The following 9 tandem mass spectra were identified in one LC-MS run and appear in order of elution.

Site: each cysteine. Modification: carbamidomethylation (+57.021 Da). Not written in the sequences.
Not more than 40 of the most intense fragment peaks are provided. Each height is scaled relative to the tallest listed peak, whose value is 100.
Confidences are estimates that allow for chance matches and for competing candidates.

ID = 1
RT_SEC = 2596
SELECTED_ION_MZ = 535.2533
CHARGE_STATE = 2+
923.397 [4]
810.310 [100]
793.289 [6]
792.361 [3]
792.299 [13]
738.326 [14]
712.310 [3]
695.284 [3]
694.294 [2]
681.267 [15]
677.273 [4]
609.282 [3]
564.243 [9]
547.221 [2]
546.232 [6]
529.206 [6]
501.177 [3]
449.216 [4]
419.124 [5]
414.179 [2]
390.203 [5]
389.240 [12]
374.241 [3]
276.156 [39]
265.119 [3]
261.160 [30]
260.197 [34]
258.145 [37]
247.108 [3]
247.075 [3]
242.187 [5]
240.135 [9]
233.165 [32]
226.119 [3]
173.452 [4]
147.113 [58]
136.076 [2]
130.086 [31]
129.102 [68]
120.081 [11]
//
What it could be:
1) EYRDMDIK (firm)
Matched peaks: 129.102 -> y1-H2O+; 130.086 -> y1-NH3+; 136.076 -> Imm-Y; 147.113 -> y1+; 242.187 -> y2-H2O+; 247.075 -> int. DM; 260.197 -> y2+; 265.119 -> a2+; 449.216 -> b3+; 546.232 -> b4-H2O+; 547.221 -> b4-NH3+; 564.243 -> b4+; 677.273 -> b5-H2O+; 695.284 -> b5+; 792.299 -> b6-H2O+; 793.289 -> b6-NH3+; 810.310 -> b6+; 923.397 -> b7+

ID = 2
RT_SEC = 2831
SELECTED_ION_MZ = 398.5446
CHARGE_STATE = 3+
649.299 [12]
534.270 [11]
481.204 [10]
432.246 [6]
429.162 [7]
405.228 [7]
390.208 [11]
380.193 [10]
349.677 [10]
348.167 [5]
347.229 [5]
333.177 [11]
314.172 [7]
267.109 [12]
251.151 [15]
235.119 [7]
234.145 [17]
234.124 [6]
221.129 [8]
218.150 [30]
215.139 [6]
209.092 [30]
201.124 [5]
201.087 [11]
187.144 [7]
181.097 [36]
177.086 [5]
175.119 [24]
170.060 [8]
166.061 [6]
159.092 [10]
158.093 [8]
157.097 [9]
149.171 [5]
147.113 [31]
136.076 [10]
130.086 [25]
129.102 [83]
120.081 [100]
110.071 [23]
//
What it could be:
1) EPGVLHEVDAK (firm)
Matched peaks: 110.071 -> Imm-H; 129.102 -> y1-H2O+; 130.086 -> y1-NH3+; 147.113 -> y1+; 201.124 -> y2-NH3+; 209.092 -> b2-H2O+; 218.150 -> y2+; 333.177 -> y3+; 349.677 -> y6++; 380.193 -> int. LHE; 432.246 -> y4+; 481.204 -> int. HEVD

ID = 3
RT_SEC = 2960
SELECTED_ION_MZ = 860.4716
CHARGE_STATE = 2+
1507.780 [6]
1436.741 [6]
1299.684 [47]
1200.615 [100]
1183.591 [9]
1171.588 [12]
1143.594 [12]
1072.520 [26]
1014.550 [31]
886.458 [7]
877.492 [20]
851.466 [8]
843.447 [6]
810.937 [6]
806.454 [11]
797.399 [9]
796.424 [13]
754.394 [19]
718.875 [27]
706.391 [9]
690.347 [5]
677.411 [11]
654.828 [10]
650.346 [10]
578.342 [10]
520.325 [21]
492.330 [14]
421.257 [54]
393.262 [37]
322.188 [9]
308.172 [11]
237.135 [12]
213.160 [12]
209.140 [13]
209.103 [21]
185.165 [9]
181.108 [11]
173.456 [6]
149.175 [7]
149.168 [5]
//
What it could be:
1) VLAHVGEHAEVAGFRK (firm)
Matched peaks: 181.108 -> int. AH-CO; 185.165 -> a2+; 209.103 -> int. AH; 209.140 -> int. HV-CO; 213.160 -> b2+; 237.135 -> int. HV; 308.172 -> int. AHV; 322.188 -> int. LAH; 393.262 -> a4+; 421.257 -> b4+; 492.330 -> a5+; 520.325 -> b5+; 578.342 -> y5+; 650.346 -> y12++; 677.411 -> y6+; 706.391 -> b7+; 718.875 -> y13++; 754.394 -> y14++; 806.454 -> y7+; 810.937 -> y15++; 843.447 -> b8+; 851.466 -> p-H2O++; 877.492 -> y8+; 1014.550 -> y9+; 1143.594 -> y10+; 1183.591 -> y11-NH3+; 1200.615 -> y11+; 1299.684 -> y12+; 1436.741 -> y13+; 1507.780 -> y14+

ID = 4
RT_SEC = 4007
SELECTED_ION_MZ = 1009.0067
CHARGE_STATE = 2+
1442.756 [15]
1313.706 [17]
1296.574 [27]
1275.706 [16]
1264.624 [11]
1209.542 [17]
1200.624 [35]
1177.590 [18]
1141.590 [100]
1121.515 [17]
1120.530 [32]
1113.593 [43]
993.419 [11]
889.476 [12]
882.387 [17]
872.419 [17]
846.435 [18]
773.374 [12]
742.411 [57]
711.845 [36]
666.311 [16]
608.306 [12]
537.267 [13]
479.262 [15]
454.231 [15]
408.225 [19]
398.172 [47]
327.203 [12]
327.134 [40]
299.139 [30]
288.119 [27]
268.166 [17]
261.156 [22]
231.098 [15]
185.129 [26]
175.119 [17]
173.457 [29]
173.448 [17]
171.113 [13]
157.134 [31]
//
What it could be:
1) YYAIEISPAVHHTM[+15.9949]GGVR (good)
Matched peaks: 175.119 -> y1+; 299.139 -> a2+; 327.134 -> b2+; 398.172 -> b3+; 773.374 -> y7+; 846.435 -> y8-CH4SO+; 872.419 -> b16++; 1113.593 -> y11-CH4SO+; 1177.590 -> y11+; 1200.624 -> y12-CH4SO+; 1264.624 -> y12+; 1313.706 -> y13-CH4SO+; 1442.756 -> y14-CH4SO+

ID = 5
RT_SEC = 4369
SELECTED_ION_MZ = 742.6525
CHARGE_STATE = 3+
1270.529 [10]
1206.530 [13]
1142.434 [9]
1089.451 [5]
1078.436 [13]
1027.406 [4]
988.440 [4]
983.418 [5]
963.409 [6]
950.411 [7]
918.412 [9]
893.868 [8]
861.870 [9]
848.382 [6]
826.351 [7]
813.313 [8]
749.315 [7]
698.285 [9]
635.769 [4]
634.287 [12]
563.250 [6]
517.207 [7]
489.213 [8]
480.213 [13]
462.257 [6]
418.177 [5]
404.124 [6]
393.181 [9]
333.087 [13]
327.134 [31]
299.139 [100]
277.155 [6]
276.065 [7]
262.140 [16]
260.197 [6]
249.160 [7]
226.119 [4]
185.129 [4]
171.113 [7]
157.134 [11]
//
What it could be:
1) YYLACDGIKDDVDAM[+15.9949]SMDK (firm)
Matched peaks: 157.134 -> int. LA-CO; 171.113 -> int. GI; 185.129 -> int. LA; 249.160 -> int. YL-CO; 262.140 -> y2+; 276.065 -> int. CD; 277.155 -> int. YL; 299.139 -> a2+; 327.134 -> b2+; 333.087 -> int. CDG; 393.181 -> y3+; 404.124 -> int. ACDG; 480.213 -> y4+; 563.250 -> y5-CH4SO+; 634.287 -> y6-CH4SO+; 635.769 -> y11++; 698.285 -> y6+; 749.315 -> y7-CH4SO+; 813.313 -> y7+; 848.382 -> y8-CH4SO+; 861.870 -> y16-CH4SO++; 893.868 -> y16++; 918.412 -> y17-CH4SO++; 950.411 -> y17++; 963.409 -> y9-CH4SO+; 1027.406 -> y9+; 1078.436 -> y10-CH4SO+; 1142.434 -> y10+; 1206.530 -> y11-CH4SO+; 1270.529 -> y11+

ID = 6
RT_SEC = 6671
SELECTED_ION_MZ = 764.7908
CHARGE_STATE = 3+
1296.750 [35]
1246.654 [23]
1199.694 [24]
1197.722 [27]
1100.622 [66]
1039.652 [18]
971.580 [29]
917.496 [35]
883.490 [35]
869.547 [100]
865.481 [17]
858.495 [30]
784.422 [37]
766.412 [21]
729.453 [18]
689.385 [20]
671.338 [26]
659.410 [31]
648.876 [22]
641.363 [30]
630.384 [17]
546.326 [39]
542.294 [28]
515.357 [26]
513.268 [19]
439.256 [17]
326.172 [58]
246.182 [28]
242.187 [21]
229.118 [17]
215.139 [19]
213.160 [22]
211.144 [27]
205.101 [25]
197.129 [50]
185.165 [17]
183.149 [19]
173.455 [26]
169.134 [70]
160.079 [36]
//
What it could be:
1) EIKDGQIVIVGTGLPLIGATVAK (good)
Matched peaks: 215.139 -> a2+; 546.326 -> y6+; 659.410 -> y7+; 671.338 -> b6+; 766.412 -> b7-H2O+; 784.422 -> b7+; 865.481 -> b8-H2O+; 869.547 -> y9+; 883.490 -> b8+; 1039.652 -> y11+; 1197.722 -> y13+

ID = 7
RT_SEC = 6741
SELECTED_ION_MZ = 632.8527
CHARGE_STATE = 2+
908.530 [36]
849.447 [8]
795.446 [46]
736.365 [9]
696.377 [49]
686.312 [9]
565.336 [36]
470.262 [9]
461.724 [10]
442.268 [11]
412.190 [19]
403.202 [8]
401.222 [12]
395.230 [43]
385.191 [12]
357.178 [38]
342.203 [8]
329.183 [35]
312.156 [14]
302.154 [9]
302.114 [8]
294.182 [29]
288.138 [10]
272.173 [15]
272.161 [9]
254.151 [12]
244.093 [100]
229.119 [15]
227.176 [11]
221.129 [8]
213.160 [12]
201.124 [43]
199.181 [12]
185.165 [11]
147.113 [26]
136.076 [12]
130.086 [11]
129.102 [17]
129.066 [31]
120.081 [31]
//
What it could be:
1) GADILVMGLTFK (firm)
Matched peaks: 120.081 -> Imm-F; 129.066 -> b2+; 129.102 -> y1-H2O+; 130.086 -> y1-NH3+; 147.113 -> y1+; 185.165 -> int. LV-CO; 199.181 -> int. IL-CO; 201.124 -> int. DI-CO; 213.160 -> int. LV; 227.176 -> int. IL; 229.119 -> int. DI; 244.093 -> b3+; 254.151 -> int. GLT-H2O; 272.161 -> int. GLT; 288.138 -> int. VMG; 294.182 -> y2+; 302.154 -> int. MGL; 329.183 -> a4+; 342.203 -> int. DIL; 357.178 -> b4+; 395.230 -> y3+; 401.222 -> int. LVMG; 403.202 -> int. MGLT; 442.268 -> a5+; 470.262 -> b5+; 565.336 -> y5+; 696.377 -> y6+; 795.446 -> y7+; 908.530 -> y8+

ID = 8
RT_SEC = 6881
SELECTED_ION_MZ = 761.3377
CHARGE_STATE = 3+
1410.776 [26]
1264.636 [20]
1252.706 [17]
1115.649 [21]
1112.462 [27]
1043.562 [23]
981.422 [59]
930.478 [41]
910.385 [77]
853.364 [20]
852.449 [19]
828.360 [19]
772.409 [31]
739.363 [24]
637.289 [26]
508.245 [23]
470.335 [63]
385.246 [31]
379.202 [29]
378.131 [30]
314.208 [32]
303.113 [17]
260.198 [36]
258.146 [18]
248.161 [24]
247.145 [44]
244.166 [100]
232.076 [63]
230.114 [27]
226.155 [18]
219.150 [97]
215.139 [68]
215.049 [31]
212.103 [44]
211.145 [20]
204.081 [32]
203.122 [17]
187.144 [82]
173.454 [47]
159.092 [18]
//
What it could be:
1) FVFDDFGLTQMAGSEEEMTK (firm)
Matched peaks: 219.150 -> a2+; 247.145 -> b2+; 248.161 -> y2+; 378.131 -> int. FDD; 379.202 -> y3+; 508.245 -> y4+; 637.289 -> y5+; 828.360 -> b7+; 853.364 -> y7+; 910.385 -> y8+; 981.422 -> y9+; 1112.462 -> y10+

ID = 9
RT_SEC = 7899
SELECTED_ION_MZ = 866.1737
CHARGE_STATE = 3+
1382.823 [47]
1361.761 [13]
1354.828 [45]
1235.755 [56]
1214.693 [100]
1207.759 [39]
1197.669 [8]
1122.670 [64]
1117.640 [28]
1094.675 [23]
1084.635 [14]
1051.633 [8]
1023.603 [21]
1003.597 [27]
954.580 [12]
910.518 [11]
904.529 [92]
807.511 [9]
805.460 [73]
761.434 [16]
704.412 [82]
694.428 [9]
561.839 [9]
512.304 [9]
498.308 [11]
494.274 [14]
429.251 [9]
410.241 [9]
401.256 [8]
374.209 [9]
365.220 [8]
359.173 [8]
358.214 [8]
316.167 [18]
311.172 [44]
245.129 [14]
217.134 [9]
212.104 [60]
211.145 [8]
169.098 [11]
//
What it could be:
1) APFLPIRDLVIFPNVVTPIYVGR (firm)
Matched peaks: 169.098 -> b2+; 211.145 -> int. LP; 212.104 -> int. PN; 217.134 -> int. PF-CO; 245.129 -> int. PF; 311.172 -> int. PNV; 316.167 -> b3+; 358.214 -> int. PFL; 359.173 -> int. FPN; 374.209 -> int. PIY; 401.256 -> a4+; 410.241 -> int. PNVV; 429.251 -> b4+; 494.274 -> y4+; 498.308 -> int. IRDL; 512.304 -> b9++; 561.839 -> b10++; 694.428 -> int. PIRDLV; 704.412 -> y6+; 805.460 -> y7+; 904.529 -> y8+; 910.518 -> b8+; 1003.597 -> y9+; 1023.603 -> b9+; 1084.635 -> y19++; 1094.675 -> a10+; 1117.640 -> y10+; 1122.670 -> b10+; 1197.669 -> y11-NH3+; 1207.759 -> a11+; 1214.693 -> y11+; 1235.755 -> b11+; 1354.828 -> a12+; 1361.761 -> y12+; 1382.823 -> b12+

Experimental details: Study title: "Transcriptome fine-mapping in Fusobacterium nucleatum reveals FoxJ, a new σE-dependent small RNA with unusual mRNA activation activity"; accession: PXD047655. Derived from Fusobacterium nucleatum subsp. nucleatum ATCC 23726. Experimental condition: strain: ATCC 23726; material: cells; genome: NZ_CP028109.1. The proteins had been digested by trypsin. Acquisition details: instrument Orbitrap Fusion, fragmentation HCD.